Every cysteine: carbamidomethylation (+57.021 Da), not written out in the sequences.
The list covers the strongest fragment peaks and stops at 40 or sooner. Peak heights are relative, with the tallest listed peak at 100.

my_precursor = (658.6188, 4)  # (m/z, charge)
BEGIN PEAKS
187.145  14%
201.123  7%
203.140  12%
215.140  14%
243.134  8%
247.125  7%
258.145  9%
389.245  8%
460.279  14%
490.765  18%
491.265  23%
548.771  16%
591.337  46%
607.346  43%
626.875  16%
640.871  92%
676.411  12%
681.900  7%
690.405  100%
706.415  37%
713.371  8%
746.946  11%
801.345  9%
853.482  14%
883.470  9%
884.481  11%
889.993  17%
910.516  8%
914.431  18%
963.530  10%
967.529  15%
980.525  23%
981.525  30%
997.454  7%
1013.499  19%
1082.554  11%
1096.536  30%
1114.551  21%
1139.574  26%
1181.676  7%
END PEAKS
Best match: KGILERLNAGEVVIGDGGFVFALEK, very strong, 99%
Mods: none
Elemental formula: C120H195N31O35
Calculated mass: 2630.4432 Da
Precursor error: +1.1 ppm
Bond coverage: 11 of 24
Observed mass: 2630.446 Da
Order taken from the database: K1-E11, L23-K25
Assignments: 389.245 -> y3 +LEK, 460.279 -> y4 +A, 607.346 -> y5 +F, 706.415 -> y6 +V, 853.482 -> y7 +F, 967.529 -> y9 +GG, 1082.554 -> y10 +D, 1139.574 -> y11 +G, 1181.676 -> b11, 591.337 -> b11²⁺, 640.871 -> b12²⁺ +V, 690.405 -> b13²⁺ +V, 746.946 -> b14²⁺ +I, 889.993 -> b18²⁺, 963.530 -> b19²⁺ +F, 258.145 -> y2-H2O, 215.140 -> internal-LE-CO, 243.134 -> internal-LE

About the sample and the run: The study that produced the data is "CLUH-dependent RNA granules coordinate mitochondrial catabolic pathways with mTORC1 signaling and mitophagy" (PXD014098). Sample from Mus musculus. Recorded for this sample: material: primary hepatocytes; genotype: liver-specific Cluh knockout. Cleavage enzyme: trypsin. Mass spectrometer: Q Exactive. Fragmentation method: HCD.